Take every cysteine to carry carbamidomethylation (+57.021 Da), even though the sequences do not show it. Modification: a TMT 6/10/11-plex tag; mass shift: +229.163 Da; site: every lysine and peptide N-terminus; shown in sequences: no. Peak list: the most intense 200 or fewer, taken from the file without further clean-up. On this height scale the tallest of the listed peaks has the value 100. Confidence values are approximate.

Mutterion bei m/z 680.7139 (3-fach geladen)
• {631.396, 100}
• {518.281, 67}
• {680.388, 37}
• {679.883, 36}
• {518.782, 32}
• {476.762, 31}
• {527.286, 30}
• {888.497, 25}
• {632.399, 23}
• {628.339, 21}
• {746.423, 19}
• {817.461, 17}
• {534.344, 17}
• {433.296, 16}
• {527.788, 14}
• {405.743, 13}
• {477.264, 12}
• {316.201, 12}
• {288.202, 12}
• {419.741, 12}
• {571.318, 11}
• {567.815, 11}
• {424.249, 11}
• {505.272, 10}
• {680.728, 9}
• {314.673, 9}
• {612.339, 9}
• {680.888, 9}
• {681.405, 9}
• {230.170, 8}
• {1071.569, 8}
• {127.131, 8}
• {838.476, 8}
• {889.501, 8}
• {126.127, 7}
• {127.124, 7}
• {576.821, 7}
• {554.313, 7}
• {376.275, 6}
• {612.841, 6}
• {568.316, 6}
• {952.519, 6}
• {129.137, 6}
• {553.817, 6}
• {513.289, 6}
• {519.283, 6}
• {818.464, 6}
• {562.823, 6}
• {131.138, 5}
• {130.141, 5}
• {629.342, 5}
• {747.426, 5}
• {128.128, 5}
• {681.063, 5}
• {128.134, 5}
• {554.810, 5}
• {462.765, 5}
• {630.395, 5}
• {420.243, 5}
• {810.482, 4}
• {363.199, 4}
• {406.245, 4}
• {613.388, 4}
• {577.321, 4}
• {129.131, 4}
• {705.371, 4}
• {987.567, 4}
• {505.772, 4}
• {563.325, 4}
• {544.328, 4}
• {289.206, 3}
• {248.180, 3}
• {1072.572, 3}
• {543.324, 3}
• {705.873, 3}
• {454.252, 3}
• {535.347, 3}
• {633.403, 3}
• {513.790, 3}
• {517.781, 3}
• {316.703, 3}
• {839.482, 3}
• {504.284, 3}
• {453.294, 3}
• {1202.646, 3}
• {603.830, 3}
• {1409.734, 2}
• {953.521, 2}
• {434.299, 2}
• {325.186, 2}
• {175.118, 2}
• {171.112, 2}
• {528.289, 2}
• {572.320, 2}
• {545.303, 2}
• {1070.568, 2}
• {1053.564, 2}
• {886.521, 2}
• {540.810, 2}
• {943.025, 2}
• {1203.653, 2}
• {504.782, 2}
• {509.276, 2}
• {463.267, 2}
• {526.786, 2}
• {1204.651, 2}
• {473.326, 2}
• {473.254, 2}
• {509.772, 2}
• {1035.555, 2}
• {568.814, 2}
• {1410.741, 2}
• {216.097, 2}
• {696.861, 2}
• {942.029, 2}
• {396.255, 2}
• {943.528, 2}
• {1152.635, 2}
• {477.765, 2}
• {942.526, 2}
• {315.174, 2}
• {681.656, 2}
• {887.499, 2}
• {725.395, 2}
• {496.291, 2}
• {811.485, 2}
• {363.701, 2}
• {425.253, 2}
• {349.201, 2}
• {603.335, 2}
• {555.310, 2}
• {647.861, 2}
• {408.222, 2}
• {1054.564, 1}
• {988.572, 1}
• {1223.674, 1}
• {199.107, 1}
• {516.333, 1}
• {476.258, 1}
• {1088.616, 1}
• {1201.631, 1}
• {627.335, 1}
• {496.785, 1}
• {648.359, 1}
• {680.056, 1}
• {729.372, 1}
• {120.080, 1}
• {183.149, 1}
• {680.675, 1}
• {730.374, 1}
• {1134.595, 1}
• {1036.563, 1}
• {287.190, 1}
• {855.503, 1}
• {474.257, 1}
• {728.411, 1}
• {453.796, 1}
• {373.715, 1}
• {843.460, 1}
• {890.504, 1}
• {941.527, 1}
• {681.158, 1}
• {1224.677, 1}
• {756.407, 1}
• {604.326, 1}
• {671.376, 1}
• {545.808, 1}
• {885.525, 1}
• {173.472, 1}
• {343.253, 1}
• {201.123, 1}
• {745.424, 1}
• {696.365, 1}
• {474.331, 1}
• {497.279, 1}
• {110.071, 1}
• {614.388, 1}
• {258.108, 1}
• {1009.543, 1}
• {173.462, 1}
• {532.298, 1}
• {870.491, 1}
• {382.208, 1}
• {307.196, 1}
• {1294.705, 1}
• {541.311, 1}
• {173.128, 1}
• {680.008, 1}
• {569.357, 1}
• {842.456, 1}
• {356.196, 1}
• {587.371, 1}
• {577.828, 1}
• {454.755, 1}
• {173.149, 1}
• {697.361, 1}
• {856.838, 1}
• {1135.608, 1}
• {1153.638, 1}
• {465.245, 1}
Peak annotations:
imm H: 110.071
imm F: 120.080
reporter ion: 126.127
reporter ion: 127.124
reporter ion: 127.131
reporter ion: 128.128
reporter ion: 128.134
reporter ion: 129.131
reporter ion: 129.137
reporter ion: 130.141
reporter ion: 131.138
internal-VA: 171.112
internal-TV-CO: 173.128
internal-PT: 199.107
internal-TV: 201.123
internal-NT: 216.097
cleaved tag: 230.170
internal-AAD: 258.108
b1+: 287.190
y4-H2O++: 307.196
b4++: 314.673
b4++ iso1: 315.174
y4++: 316.201
y4++ iso1: 316.703
internal-PLN: 325.186
b5++: 363.199
b5++ iso1: 363.701
y5++: 373.715
y1+: 376.275
internal-GPLN: 382.208
a2+: 396.255
b6++: 419.741
b6++ iso1: 420.243
b2+: 424.249
b2+ iso1: 425.253
y2+: 433.296
y2+ iso1: 434.299
b7++: 476.762
b7++ iso1: 477.264
b7++ iso2: 477.765
y3-H2O+: 516.333
b8-H2O++: 518.281
b8-H2O++ iso1: 518.782
b8-H2O++ iso2: 519.283
b8++: 527.286
b8++ iso1: 527.788
b8++ iso2: 528.289
y3+: 534.344
y3+ iso1: 535.347
a3+: 543.324
b9-H2O++: 567.815
b9-H2O++ iso1: 568.316
b9-H2O++ iso2: 568.814
b3+: 571.318
b3+ iso1: 572.320
b9++: 576.821
b9++ iso1: 577.321
b9++ iso2: 577.828
b10-H2O++: 603.335
b10-NH3++: 603.830
b10-NH3++ iso1: 604.326
b10++: 612.339
b10++ iso1: 612.841
y4-H2O+: 613.388
y4-H2O+ iso1: 614.388
b4+: 628.339
b4+ iso1: 629.342
y4+: 631.396
y4+ iso1: 632.399
y4+ iso2: 633.403
b11++: 647.861
b11++ iso1: 648.359
b12-H2O++: 696.365
b12-NH3++: 696.861
b12-NH3++ iso1: 697.361
b12++: 705.371
b12++ iso1: 705.873
b5+: 725.395
y5-H2O+: 728.411
y5+: 746.423
y5+ iso1: 747.426
a6+: 810.482
a6+ iso1: 811.485
y6+: 817.461
y6+ iso1: 818.464
b6+: 838.476
b6+ iso1: 839.482
y7-H2O+: 870.491
y7+: 888.497
y7+ iso1: 889.501
y7+ iso2: 890.504
b7+: 952.519
b7+ iso1: 953.521
y8+: 987.567
y8+ iso1: 988.572
b8-H2O+: 1035.555
b8-H2O+ iso1: 1036.563
b8+: 1053.564
b8+ iso1: 1054.564
y9+: 1088.616
b9+: 1152.635
b9+ iso1: 1153.638
y10+: 1202.646
y10+ iso1: 1203.653
y10+ iso2: 1204.651
b10+: 1223.674
b10+ iso1: 1224.677
b11+: 1294.705
b12+: 1409.734
b12+ iso1: 1410.741
Call: GHFGPLNTVAADPTGK - 0.99
PTMs: only the fixed ones
Molecular formula: C86[13C]8H148N22[15N]2O26
Monoisotopic mass: 2039.1206 Da
Bond coverage: 15 of 15
Species: Chaetomium thermophilum
Neutral mass: 2039.120 Da
Order not fixed by the main ion series: none

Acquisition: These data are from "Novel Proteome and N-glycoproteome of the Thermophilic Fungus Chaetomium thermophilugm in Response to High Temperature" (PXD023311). The sample was sourced from Thermochaetoides thermophila. Sample details: strain: CGMCC 3.17990; material: mycelium; medium: CCM medium; time: 3 days growth; temperature: 30, 50 and 55 °C mixed in one TMT set; fraction: 11. Digested with trypsin. The instrument in this experiment was Q Exactive Plus; ions were fragmented by HCD.